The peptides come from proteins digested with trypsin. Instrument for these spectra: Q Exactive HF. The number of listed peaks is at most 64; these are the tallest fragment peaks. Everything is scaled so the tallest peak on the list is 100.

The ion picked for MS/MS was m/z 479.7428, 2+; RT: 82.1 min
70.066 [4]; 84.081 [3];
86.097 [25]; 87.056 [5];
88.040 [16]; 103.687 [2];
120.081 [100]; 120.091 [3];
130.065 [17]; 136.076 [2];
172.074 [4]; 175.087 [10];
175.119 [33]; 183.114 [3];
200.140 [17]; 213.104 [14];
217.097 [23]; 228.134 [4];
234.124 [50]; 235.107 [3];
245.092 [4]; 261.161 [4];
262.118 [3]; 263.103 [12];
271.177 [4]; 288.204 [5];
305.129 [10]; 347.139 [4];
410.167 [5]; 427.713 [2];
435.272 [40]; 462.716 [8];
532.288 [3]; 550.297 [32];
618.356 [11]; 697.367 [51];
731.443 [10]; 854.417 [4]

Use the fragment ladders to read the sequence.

From precursor m/z 479.7428 and charge 2+, the neutral mass comes to 957.471 Da.

y ions: C-terminus first, starting mass water plus a proton (19.018):
y1 175.119: +156.101 = R
y2 288.204: +113.085 = L/I
y3 435.272: +147.068 = F
y4 550.297: +115.025 = D
y5 697.367: +147.070 = F
Final y -> MH+: 261.11 = possibly F + N (order not shown)

Together the steps give [261.11]FDFLR, with each open stretch written as its mass. Read L as L or I.

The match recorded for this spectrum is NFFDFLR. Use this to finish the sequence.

261.11: NF, 261.111 by calculation
Peptide mass: 957.471 Da (calculated).

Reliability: confident
Matched peaks:
86.10,imm L/I
87.06,a1
88.04,imm D
120.08,imm F
175.12,y1
234.12,a2
235.11,internal-FD-CO
245.09,b2-NH3
261.16,internal-FL
262.12,b2
263.10,internal-FD
271.18,y2-NH3
288.20,y2
435.27,y3
532.29,y4-H2O
550.30,y4
697.37,y5